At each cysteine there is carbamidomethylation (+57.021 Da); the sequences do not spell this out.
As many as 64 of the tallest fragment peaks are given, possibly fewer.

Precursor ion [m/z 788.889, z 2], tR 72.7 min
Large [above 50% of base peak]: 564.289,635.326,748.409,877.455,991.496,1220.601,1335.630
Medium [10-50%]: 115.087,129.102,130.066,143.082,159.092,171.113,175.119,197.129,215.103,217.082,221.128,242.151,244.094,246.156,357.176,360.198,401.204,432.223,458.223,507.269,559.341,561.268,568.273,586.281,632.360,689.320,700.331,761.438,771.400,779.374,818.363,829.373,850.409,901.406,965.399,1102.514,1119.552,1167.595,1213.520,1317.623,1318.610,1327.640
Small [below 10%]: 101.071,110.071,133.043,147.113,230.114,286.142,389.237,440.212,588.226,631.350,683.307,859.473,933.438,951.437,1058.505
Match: AAVDTQNELAGFNAR
Conf.: almost certain, 99%
Elemental formula: C66H105N21O24; Explained intensity: 70%; Observed mass: 1575.763 Da; Order not shown by the fragments: none
Identified fragments: 175.119 is y1; 246.156 is y2; 360.198 is y3; 507.269 is y4; 564.289 is y5; 635.326 is y6; 748.409 is y7; 877.455 is y8; 991.496 is y9; 1119.552 is y10; 1220.601 is y11; 1335.630 is y12; 143.082 is b2; 242.151 is b3; 357.176 is b4; 458.223 is b5; 586.281 is b6; 700.331 is b7; 829.373 is b8; 1102.514 is y10-NH3; 1317.623 is y12-H2O; 1318.610 is y12-NH3; 440.212 is b5-H2O; 568.273 is b6-H2O; 683.307 is b7-NH3; 115.087 is a2; 171.113 is int AV; 215.103 is int VD; 217.082 is int DT; 230.114 is int TQ; 244.094 is int NE; 286.142 is int AVD; 101.071 is imm Q

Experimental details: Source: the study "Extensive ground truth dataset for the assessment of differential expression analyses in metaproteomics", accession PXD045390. Enzymatic digestion was performed using trypsin. Instrument = Orbitrap Exploris 480; fragmentation = HCD.